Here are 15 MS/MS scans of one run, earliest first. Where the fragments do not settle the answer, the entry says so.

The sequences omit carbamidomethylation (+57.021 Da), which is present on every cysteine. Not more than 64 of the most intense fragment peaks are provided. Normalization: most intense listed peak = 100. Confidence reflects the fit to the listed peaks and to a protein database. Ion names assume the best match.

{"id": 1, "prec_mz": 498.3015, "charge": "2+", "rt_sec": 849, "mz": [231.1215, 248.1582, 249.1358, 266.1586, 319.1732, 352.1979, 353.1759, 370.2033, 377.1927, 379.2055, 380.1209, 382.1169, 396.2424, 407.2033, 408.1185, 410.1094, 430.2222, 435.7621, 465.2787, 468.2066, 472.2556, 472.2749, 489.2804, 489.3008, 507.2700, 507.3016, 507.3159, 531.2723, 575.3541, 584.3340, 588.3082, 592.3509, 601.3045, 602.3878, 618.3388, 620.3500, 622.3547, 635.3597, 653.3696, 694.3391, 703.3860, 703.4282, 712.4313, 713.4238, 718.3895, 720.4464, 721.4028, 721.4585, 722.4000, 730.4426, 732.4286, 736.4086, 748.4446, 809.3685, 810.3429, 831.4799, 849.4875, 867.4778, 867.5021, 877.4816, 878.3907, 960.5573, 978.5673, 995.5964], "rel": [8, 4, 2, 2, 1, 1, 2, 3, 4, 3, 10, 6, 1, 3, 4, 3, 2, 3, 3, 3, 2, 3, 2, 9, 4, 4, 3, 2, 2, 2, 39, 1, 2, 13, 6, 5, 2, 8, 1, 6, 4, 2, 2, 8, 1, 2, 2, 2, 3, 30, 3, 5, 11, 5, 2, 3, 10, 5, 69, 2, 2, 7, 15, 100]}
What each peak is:
mz,ion
248.1582,y2
249.1358,b2-NH3
266.1586,b2
377.1927,b3-NH3
379.2055,HQI internal
472.2749,y4-NH3
489.3008,y4
507.3016,b4
602.3878,y5
618.3388,b5-NH3
635.3597,b5
712.4313,y6-H2O
713.4238,y6-NH3
720.4464,a6
730.4426,y6
748.4446,b6
831.4799,b7-H2O
849.4875,b7
867.5021,y7
995.5964,p
Proposed sequence: KHQIQITK (0.99)
Formula: C44H78N14O12; Intensity explained: 61%; Cleavages seen: 7 of 7; Source protein: Argininosuccinate synthase (argG, B8GXL9); Residues the ladder does not order: none

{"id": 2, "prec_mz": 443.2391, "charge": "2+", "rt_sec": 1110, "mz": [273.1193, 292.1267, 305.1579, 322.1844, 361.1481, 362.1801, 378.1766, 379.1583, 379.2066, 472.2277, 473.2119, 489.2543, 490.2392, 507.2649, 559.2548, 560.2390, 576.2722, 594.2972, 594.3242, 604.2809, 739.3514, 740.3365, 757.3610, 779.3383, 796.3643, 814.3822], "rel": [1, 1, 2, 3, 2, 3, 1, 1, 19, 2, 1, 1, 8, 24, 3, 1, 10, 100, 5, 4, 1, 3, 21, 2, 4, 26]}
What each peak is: nothing assigned
Proposed sequence: unassigned

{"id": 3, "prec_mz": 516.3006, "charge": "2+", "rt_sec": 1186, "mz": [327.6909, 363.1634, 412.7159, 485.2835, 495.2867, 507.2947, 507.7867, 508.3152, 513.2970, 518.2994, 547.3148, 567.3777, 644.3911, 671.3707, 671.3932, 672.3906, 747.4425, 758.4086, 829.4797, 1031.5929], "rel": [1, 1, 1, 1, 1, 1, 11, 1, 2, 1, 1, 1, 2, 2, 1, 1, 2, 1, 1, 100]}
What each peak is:
mz,ion
485.2835,b4
507.2947,p-H2O 2+
507.7867,p-NH3 2+
547.3148,y5
671.3932,b6
747.4425,y7
758.4086,b7
1031.5929,p
Proposed sequence: RQSLSVSVR (0.80)

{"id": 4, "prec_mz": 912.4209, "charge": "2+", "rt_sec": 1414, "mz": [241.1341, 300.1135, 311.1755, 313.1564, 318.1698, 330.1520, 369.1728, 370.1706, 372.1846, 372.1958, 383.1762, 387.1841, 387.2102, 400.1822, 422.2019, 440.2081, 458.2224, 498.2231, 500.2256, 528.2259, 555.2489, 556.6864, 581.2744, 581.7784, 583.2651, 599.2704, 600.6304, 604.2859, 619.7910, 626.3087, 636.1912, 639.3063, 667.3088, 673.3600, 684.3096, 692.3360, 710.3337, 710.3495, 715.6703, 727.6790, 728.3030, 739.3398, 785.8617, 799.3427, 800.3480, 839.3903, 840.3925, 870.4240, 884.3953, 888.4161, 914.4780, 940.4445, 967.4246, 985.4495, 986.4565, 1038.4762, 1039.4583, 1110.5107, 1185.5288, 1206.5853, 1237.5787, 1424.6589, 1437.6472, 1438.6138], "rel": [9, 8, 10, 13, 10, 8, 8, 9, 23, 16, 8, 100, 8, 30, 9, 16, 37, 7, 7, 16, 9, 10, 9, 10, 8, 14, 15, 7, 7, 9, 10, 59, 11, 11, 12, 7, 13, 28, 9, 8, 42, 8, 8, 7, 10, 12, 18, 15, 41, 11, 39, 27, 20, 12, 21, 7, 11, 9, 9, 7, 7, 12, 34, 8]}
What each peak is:
mz,ion
369.1728,y4-H2O
387.1841,y4
400.1822,b5
440.2081,y5-H2O
458.2224,y5
498.2231,PAEEA internal
639.3063,b8
692.3360,b9-H2O
710.3495,b9
839.3903,b10
884.3953,y9
940.4445,b11
967.4246,y10-H2O
985.4495,y10
1185.5288,y12
1237.5787,b14
1424.6589,y15
1437.6472,b16
Proposed sequence: AGEAAPAAAETPAEEAPAAE (0.90)
Formula: C76H118N20O32; Intensity explained: 46%; Cleavages seen: 8 of 19; Source protein: Large ribosomal subunit protein uL3 (rplC, Q9A8V3); Residues the ladder does not order: A1-A5, P6-A8, P12-E14, P17-E20

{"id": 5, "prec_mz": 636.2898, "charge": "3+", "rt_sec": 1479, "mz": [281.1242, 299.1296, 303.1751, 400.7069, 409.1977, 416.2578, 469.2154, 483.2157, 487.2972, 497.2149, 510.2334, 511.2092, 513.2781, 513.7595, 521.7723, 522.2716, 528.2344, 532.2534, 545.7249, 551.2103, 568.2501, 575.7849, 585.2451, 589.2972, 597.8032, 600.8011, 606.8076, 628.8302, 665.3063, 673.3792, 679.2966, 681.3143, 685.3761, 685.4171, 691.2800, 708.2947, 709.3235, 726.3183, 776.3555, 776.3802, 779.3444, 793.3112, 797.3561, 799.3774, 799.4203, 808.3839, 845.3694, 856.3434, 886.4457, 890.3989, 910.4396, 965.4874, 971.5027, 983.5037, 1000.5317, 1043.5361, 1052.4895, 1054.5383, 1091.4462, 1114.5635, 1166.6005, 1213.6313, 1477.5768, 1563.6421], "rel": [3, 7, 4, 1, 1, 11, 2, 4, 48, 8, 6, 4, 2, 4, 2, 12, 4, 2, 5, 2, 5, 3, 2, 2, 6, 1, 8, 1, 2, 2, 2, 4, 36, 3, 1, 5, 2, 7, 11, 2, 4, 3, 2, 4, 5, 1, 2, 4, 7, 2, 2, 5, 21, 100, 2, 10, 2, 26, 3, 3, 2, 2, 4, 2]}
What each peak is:
mz,ion
510.2334,y8 2+
679.2966,y5
776.3555,y6
799.3774,b7-H2O
890.3989,y7
Proposed sequence: TLQNCVTAENPDRYPE (0.65)

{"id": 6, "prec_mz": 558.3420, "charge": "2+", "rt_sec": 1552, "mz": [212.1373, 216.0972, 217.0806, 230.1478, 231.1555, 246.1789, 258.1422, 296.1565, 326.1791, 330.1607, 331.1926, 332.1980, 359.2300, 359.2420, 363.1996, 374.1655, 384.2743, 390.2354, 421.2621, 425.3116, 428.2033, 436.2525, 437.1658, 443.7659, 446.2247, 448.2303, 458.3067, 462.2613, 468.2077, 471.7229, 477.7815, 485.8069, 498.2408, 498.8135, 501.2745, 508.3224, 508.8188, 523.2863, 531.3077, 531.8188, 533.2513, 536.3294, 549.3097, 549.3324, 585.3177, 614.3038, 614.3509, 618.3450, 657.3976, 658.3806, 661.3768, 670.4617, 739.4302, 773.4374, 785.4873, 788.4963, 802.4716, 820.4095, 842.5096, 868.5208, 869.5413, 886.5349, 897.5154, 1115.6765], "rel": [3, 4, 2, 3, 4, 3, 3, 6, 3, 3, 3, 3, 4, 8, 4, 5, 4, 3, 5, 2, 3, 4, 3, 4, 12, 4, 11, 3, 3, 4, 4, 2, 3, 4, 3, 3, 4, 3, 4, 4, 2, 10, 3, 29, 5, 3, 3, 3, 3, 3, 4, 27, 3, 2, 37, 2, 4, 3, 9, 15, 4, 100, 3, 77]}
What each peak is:
mz,ion
212.1373,b2-H2O
217.0806,TD internal
230.1478,b2
331.1926,b3
359.2420,y3
425.3116,IVVL internal
443.7659,y8 2+
446.2247,b4
458.3067,y4
498.8135,y9-H2O 2+
549.3324,p-H2O 2+
658.3806,b6
670.4617,y6
739.4302,b7-H2O
785.4873,y7
868.5208,y8-H2O
886.5349,y8
1115.6765,p
Proposed sequence: TKTDIVVLAR (0.98)
Formula: C49H90N14O15; Intensity explained: 67%; Cleavages seen: 5 of 9; Source protein: Formyltetrahydrofolate deformylase (purU, A0A0H3CE68); Residues the ladder does not order: T1-K2, I5-V6, L8-R10

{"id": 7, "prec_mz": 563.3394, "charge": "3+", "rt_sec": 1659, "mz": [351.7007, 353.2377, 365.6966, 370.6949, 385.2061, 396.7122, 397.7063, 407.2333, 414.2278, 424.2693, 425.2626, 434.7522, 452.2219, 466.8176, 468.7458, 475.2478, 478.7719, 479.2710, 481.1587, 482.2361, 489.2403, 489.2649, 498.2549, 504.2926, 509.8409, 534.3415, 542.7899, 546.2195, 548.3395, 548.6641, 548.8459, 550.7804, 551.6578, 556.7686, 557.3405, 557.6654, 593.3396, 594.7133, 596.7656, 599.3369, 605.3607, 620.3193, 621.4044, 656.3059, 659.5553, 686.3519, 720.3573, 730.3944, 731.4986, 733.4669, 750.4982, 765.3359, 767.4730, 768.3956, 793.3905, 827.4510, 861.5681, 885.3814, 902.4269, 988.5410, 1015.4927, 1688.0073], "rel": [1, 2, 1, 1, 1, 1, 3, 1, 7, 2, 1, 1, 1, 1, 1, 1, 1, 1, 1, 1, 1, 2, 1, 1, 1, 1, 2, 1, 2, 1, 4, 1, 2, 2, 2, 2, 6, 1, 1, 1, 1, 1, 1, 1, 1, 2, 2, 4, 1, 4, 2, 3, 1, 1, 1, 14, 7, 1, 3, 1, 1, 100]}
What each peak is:
mz,ion
365.6966,y6 2+
407.2333,b4-NH3
414.2278,y7 2+
424.2693,b4
504.2926,b5-NH3
548.3395,b10 2+
557.3405,p-H2O 3+
557.6654,p-NH3 3+
593.3396,y5
730.3944,y6
733.4669,b7
767.4730,y13 2+
827.4510,y7
861.5681,b8
1688.0073,p
Proposed sequence: PGLRPVLKPHGFLTR (0.90)
Formula: C79H130N24O17; Intensity explained: 70%; Cleavages seen: 6 of 14; Source protein: Small ribosomal subunit protein uS9 (rpsI, B8H554); Residues the ladder does not order: P1-G2, L3-R4, P5-L7, G11-R15

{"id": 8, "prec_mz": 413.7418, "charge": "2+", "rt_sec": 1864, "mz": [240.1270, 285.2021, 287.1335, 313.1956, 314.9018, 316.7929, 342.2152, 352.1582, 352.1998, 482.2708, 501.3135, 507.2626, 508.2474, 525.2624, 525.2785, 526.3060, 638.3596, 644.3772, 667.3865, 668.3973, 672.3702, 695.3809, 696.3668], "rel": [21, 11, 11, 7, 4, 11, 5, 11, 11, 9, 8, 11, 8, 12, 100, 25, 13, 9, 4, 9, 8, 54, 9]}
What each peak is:
mz,ion
285.2021,a3
313.1956,b3
482.2708,RPDL internal
507.2626,b5-H2O
508.2474,b5-NH3
525.2785,b5
638.3596,b6
667.3865,a7
695.3809,b7
Proposed sequence: GVRPDLGL (0.95)
Formula: C36H63N11O11; Intensity explained: 59%; Cleavages seen: 4 of 7; Source protein: Large ribosomal subunit protein bL12 (rplL, B8GZW2); Residues the ladder does not order: G1-R3, P4-D5

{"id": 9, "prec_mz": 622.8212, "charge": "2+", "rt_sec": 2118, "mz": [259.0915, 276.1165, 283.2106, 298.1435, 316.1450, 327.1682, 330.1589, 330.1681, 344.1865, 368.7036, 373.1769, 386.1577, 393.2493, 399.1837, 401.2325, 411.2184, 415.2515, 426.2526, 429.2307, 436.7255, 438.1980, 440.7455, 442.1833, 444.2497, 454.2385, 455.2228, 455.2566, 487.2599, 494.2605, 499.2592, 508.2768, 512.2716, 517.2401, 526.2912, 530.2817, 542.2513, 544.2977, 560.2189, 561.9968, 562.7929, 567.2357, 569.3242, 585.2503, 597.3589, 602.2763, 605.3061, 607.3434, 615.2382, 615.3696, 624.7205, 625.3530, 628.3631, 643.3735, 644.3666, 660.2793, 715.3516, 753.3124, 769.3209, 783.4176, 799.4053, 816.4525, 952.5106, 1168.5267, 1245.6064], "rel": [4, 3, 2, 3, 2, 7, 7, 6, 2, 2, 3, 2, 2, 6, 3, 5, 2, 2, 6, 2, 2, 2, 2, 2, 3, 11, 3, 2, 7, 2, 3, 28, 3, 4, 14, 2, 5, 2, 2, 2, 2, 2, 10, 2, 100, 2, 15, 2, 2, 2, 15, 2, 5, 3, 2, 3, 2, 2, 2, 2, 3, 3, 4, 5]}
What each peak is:
mz,ion
259.0915,y2-NH3
276.1165,y2
327.1682,PTGA internal
330.1681,b3
411.2184,b4-H2O
429.2307,b4
455.2228,PTGAQ internal
512.2716,b5-H2O
530.2817,b5
585.2503,y6-NH3
602.2763,y6
615.3696,a6
625.3530,b6-H2O
643.3735,b6
715.3516,y7
Proposed sequence: TIDVTIPTGAQE (0.85)
Formula: C53H89N13O21; Intensity explained: 60%; Cleavages seen: 5 of 11; Source protein: DnaJ-class molecular chaperone (CCNA_02860, A0A0H3CBN0); Residues the ladder does not order: T1-D3, P7-A10, Q11-E12

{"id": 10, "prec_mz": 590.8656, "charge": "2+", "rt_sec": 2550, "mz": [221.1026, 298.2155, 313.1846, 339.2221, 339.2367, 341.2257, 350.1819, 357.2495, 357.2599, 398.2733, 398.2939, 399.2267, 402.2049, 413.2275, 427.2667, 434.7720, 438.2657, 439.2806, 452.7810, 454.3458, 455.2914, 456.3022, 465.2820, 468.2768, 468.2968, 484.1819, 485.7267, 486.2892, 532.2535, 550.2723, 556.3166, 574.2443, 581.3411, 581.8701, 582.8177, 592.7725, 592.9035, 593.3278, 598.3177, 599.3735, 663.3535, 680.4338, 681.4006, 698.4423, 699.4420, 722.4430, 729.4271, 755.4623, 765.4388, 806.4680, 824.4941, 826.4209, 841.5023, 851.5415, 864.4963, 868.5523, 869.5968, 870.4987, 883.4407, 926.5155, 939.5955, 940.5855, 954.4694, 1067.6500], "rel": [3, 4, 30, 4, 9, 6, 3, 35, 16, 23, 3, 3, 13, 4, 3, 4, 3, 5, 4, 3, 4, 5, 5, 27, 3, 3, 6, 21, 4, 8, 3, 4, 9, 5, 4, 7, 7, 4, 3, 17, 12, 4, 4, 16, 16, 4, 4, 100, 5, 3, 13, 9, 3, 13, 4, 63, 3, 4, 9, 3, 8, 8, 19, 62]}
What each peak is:
mz,ion
313.1846,b4
339.2367,y3-H2O
357.2495,y3
434.7720,y8 2+
465.2820,b6-H2O
468.2768,y4-H2O
486.2892,y4
581.8701,p-H2O 2+
599.3735,y5
680.4338,y6-H2O
698.4423,y6
755.4623,y7
806.4680,b9-H2O
824.4941,b9
868.5523,y8
939.5955,y9
1067.6500,y11
Proposed sequence: IGAALGVIEPLK (0.99)
Formula: C55H97N13O15; Intensity explained: 59%; Cleavages seen: 8 of 11; Source protein: Serine palmitoyltransferase (spt, A0A0H3C7E9); Residues the ladder does not order: G2-A3, P10-K12

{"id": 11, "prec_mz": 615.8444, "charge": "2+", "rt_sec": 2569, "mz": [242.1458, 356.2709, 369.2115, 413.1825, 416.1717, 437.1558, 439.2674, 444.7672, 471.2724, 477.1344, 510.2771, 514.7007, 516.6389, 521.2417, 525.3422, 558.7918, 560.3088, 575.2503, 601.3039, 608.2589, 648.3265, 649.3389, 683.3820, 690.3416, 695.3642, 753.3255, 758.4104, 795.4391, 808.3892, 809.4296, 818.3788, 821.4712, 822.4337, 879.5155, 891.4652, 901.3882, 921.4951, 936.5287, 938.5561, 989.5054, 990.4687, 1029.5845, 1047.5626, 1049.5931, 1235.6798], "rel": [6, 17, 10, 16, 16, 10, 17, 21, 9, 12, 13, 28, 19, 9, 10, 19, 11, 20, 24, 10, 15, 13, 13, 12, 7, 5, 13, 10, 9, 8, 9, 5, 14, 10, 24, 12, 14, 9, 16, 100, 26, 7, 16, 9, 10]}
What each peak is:
mz,ion
648.3265,y7
879.5155,b9
936.5287,b10
989.5054,y10
Proposed sequence: LKPPFPAGAGLY (0.75)

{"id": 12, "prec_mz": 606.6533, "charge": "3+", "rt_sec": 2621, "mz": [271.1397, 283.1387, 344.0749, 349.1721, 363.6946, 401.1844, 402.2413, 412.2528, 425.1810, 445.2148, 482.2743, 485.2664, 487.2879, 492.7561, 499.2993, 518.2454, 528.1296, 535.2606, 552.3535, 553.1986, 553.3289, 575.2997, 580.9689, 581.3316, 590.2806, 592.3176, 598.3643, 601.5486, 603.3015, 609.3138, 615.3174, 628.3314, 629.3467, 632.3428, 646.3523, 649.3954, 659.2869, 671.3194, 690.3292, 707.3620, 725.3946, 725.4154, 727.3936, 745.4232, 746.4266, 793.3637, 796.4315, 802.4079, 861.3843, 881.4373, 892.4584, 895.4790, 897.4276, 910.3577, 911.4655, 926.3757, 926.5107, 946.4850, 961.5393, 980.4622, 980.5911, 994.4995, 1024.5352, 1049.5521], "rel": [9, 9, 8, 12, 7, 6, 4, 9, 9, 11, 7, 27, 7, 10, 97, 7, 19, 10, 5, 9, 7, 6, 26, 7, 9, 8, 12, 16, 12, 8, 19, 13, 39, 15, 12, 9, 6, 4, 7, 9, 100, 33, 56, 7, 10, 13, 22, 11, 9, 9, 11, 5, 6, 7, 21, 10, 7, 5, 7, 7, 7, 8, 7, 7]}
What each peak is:
mz,ion
271.1397,GNV internal
283.1387,NAP internal
402.2413,y3
425.1810,FYN internal
482.2743,y4-NH3
485.2664,b5
499.2993,y4
581.3316,b6-NH3
598.3643,b6
628.3314,y5
725.3946,y6
745.4232,b7
796.4315,y7
802.4079,y14 2+
892.4584,y8-H2O
Proposed sequence: ITGNVLFYNAPEPLNR (0.99)
Formula: C83H128N22O24; Intensity explained: 38%; Cleavages seen: 9 of 15; Source protein: SapC surface layer protein (CCNA_00215, A0A0H3C4Q7); Residues the ladder does not order: I1-T2, G3-V5, Y8-N9, L14-R16

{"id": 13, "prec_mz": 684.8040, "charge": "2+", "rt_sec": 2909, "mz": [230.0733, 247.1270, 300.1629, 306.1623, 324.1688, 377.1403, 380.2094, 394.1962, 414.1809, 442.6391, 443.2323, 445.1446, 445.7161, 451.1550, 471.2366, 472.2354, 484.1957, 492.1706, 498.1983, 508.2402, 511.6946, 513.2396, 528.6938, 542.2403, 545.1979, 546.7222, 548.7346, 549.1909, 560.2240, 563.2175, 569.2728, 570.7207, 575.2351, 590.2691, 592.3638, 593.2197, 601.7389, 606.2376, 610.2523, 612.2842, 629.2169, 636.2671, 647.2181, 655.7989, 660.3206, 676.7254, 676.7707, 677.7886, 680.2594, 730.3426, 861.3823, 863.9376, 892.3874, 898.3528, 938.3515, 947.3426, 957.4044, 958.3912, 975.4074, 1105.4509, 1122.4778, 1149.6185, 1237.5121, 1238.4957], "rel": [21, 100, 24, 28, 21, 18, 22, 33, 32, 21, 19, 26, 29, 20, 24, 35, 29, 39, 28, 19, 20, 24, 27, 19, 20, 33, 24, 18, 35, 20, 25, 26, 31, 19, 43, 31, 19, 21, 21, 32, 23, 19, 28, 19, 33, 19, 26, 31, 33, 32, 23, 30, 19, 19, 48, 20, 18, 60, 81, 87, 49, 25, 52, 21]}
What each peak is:
mz,ion
247.1270,y2
394.1962,y3
471.2366,b4
492.1706,DNFD internal
508.2402,y4
606.2376,y5-NH3
861.3823,b8
957.4044,b9-H2O
958.3912,b9-NH3
975.4074,b9
1105.4509,b10-NH3
1122.4778,b10
1237.5121,b11
Proposed sequence: WLGNSTSDNFDL (0.60)

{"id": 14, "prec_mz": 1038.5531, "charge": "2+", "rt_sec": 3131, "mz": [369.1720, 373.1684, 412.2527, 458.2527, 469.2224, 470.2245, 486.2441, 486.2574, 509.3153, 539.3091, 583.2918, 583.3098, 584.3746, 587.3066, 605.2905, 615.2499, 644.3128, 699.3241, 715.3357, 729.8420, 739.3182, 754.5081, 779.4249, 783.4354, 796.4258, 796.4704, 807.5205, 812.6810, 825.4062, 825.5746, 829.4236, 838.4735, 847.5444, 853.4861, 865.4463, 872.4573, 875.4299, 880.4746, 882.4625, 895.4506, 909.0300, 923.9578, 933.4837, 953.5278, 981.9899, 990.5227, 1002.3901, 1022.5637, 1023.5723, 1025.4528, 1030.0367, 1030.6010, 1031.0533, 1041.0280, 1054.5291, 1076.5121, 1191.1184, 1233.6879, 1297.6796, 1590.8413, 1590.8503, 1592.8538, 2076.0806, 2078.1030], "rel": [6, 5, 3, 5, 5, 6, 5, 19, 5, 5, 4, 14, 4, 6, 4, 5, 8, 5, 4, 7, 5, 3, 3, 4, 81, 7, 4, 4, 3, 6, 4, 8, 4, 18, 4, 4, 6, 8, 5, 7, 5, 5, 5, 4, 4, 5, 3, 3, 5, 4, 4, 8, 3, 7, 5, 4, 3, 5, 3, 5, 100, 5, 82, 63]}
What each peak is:
mz,ion
373.1684,b4
486.2574,b5
583.3098,b6
779.4249,b8
783.4354,y7
880.4746,b9
1022.5637,b11
1030.0367,p-NH3 2+
1297.6796,y13
1590.8503,y16
Proposed sequence: TGVDLPPVTAAPSSDLN[Ammonia-loss]GLLR (0.35)

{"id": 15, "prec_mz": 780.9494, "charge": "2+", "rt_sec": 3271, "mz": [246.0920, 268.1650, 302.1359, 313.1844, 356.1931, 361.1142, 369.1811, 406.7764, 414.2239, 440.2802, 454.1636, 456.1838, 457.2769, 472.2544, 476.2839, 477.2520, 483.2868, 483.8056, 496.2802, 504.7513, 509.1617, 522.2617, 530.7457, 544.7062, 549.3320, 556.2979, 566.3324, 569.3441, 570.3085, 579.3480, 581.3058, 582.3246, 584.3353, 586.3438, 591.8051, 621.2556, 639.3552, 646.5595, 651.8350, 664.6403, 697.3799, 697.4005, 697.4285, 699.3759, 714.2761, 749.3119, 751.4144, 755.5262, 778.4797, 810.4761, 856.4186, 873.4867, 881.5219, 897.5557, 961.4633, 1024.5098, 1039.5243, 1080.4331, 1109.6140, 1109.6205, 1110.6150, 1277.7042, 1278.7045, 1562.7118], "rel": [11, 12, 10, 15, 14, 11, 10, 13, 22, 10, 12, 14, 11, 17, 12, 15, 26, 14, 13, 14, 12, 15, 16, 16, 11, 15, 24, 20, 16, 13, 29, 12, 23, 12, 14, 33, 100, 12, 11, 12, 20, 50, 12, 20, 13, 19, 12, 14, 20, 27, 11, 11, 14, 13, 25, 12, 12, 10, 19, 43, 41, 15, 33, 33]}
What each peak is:
mz,ion
268.1650,PLG internal
639.3552,y13 2+
697.4005,y7
751.4144,b8
810.4761,y8
881.5219,y9
1109.6140,y11
1277.7042,y13
Proposed sequence: GLLPAPMALPTPLGGR (0.90)
Formula: C71H121N19O18S; Intensity explained: 21%; Cleavages seen: 5 of 15; Source protein: Putative acyl-CoA synthetase CCNA_01223 (CCNA_01223, A0A0H3C605); Residues the ladder does not order: G1-L3, P4-A5, P6-M7, P10-R16

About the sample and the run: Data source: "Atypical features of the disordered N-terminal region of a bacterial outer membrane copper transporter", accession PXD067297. Sample source (organism): Caulobacter vibrioides NA1000. Conditions of this sample: strain: NA1000; medium: PYE. Proteins were cut into peptides with trypsin. Spectrometer: timsTOF Pro.